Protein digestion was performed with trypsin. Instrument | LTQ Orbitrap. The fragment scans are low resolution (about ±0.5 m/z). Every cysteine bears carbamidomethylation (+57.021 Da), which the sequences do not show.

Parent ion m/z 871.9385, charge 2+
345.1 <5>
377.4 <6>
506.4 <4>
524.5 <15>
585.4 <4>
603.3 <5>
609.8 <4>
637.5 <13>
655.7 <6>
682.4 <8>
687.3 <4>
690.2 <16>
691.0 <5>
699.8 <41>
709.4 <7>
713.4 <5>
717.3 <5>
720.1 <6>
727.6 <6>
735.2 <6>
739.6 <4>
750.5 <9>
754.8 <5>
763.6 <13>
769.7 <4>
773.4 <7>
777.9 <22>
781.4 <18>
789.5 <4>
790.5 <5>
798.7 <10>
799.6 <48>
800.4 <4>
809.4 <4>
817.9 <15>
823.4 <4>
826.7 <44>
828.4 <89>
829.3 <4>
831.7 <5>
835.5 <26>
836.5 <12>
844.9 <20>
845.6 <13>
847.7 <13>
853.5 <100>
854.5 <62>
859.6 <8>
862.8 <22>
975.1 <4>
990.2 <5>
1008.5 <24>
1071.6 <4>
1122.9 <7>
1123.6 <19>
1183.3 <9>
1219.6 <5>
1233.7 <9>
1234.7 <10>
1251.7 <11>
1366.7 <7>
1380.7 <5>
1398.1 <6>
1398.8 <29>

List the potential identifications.
STGVFQDEELLFSHK(+6) 99%

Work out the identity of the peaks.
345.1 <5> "b4"
377.4 <6> "y3"
506.4 <4> "y4-18"
524.5 <15> "y4"
585.4 <4> "unknown"
603.3 <5> "b6-17"
609.8 <4> "unknown"
637.5 <13> "y5"
655.7 <6> "unknown"
682.4 <8> "unknown"
687.3 <4> "unknown"
690.2 <16> "unknown"
691.0 <5> "unknown"
699.8 <41> "y11(2+)"
709.4 <7> "unknown"
713.4 <5> "unknown"
717.3 <5> "b7-18"
720.1 <6> "unknown"
727.6 <6> "unknown"
735.2 <6> "b7"
739.6 <4> "unknown"
750.5 <9> "y6"
754.8 <5> "unknown"
763.6 <13> "unknown"
769.7 <4> "unknown"
773.4 <7> "unknown"
777.9 <22> "y13(2+)"
781.4 <18> "unknown"
789.5 <4> "unknown"
790.5 <5> "unknown"
798.7 <10> "unknown"
799.6 <48> "unknown"
800.4 <4> "unknown"
809.4 <4> "unknown"
817.9 <15> "unknown"
823.4 <4> "unknown"
826.7 <44> "unknown"
828.4 <89> "y14(2+)"
829.3 <4> "unknown"
831.7 <5> "unknown"
835.5 <26> "unknown"
836.5 <12> "unknown"
844.9 <20> "unknown"
845.6 <13> "unknown"
847.7 <13> "unknown"
853.5 <100> "unknown"
854.5 <62> "unknown"
859.6 <8> "unknown"
862.8 <22> "precursor-18(2+)"
975.1 <4> "unknown"
990.2 <5> "unknown"
1008.5 <24> "y8"
1071.6 <4> "unknown"
1122.9 <7> "unknown"
1123.6 <19> "y9"
1183.3 <9> "unknown"
1219.6 <5> "b11"
1233.7 <9> "y10-18"
1234.7 <10> "y10-17"
1251.7 <11> "y10"
1366.7 <7> "b12"
1380.7 <5> "y11-18"
1398.1 <6> "unknown"
1398.8 <29> "y11"

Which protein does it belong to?
WASH complex subunit 2 (Washc2, Q6PGL7), residues 832 to 846.